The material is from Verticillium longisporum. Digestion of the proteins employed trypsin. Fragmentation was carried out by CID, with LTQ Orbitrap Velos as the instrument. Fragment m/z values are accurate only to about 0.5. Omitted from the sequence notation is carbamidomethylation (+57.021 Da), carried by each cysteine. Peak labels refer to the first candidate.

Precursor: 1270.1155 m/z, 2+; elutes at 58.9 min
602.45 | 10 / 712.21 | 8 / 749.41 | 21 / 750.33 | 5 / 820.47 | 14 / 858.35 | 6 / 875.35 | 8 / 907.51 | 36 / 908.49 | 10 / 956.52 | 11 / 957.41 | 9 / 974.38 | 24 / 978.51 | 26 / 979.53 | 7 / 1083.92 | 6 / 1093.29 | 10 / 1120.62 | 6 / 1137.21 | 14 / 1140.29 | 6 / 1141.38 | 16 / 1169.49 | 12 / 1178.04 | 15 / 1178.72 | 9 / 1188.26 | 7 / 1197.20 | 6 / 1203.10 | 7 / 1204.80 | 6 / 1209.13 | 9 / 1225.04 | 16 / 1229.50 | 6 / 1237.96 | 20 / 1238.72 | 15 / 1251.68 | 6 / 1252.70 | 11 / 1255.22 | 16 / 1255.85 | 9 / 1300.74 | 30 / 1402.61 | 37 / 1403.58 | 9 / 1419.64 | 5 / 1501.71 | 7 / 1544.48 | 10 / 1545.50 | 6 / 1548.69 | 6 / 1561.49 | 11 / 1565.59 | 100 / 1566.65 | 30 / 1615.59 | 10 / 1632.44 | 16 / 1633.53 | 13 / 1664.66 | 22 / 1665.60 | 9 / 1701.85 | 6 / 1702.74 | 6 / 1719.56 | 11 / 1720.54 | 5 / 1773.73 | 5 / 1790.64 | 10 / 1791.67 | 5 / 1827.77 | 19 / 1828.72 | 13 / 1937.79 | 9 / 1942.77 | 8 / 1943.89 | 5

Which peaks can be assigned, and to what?
1565.59 = y13 | 1402.61 = y12 | 907.51 = y8 | 1566.65 = y13 M+1 | 978.51 = y9 | 974.38 = b9 | 1664.66 = y14 | 749.41 = y6 | 1827.77 = y15 | 1632.44 = b14 | 1141.38 = y10 | 1178.04 = y20^2 | 820.47 = y7 | 1137.21 = b10 | 1828.72 = y15 M+1 | 1633.53 = b14 M+1 | 956.52 = b9-H2O | 1561.49 = b13 | 1719.56 = b15 | 602.45 = y5 | 908.49 = y8 M+1 | 1544.48 = b13-NH3 | 1615.59 = b14-NH3 | 1790.64 = b16 | 1937.79 = b17 | 1403.58 = y12 M+1 | 1665.60 = y14 M+1 | 875.35 = b8 | 1942.77 = y16 | 712.21 = b7 | 979.53 = y9 M+1 | 1548.69 = y13-NH3 | 1545.50 = b13-NH3 M+1 | 1083.92 = y18-H2O^2 | 1120.62 = b10-NH3 | 858.35 = b8-NH3 | 1943.89 = y16 M+1 | 1791.67 = b16 M+1 | 1773.73 = b16-NH3 | 750.33 = y6 M+1 | 1720.54 = b15 M+1

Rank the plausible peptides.
ALGLQNDYVYM[Oxidation]NYASAFQDVIK
Match confidence: 99%

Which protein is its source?
FAD-binding PCMH-type domain-containing protein (BN1708_007184, A0A0G4MRN2), residues 658 to 679; number of other genes with the same peptide: 4.

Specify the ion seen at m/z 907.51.
The signal at m/z 907.51 corresponds to y8, namely the last 8 residues (SAFQDVIK), charge 1+.

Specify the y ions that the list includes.
y5, y6, y7, y8, y9, y10, y12, y13, y14, y15, y16 and y20.